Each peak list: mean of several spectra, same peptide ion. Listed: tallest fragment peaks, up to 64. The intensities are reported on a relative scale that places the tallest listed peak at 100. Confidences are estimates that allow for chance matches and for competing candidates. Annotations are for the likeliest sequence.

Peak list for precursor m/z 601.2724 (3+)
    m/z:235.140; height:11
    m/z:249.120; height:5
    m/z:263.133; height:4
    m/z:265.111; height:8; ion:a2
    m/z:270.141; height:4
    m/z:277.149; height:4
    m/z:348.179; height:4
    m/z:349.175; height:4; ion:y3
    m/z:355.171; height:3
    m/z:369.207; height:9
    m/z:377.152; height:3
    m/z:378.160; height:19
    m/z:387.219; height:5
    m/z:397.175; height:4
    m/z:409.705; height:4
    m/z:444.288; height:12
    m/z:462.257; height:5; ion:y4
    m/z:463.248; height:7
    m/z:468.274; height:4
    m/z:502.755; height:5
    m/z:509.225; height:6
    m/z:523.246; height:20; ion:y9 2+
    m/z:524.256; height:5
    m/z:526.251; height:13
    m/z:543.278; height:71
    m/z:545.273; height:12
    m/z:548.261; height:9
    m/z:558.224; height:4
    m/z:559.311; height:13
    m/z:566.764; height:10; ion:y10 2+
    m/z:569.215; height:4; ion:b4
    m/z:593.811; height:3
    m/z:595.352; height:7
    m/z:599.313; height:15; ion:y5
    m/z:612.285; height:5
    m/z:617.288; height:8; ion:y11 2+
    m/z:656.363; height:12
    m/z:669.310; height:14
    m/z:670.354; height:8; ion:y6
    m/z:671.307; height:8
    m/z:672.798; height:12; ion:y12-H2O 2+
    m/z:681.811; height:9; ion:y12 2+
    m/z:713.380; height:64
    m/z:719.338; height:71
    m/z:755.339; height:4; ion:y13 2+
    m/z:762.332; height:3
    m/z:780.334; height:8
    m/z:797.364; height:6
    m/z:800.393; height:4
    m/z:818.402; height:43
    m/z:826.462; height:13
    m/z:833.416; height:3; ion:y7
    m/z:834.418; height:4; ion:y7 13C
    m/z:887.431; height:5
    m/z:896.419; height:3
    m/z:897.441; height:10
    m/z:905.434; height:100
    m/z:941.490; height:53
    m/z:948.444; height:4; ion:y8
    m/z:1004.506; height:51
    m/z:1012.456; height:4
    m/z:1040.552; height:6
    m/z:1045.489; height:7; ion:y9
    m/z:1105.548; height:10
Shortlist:
* EYFETSPDYAHLSSR: good, 90%
Chemical formula: C80H112N20O28
Calculated mass: 1800.7955 Da
Matched intensity: 14%
Bond coverage: 11 of 14

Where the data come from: The sample was sourced from Zea mays. How were the ions fragmented? By CID.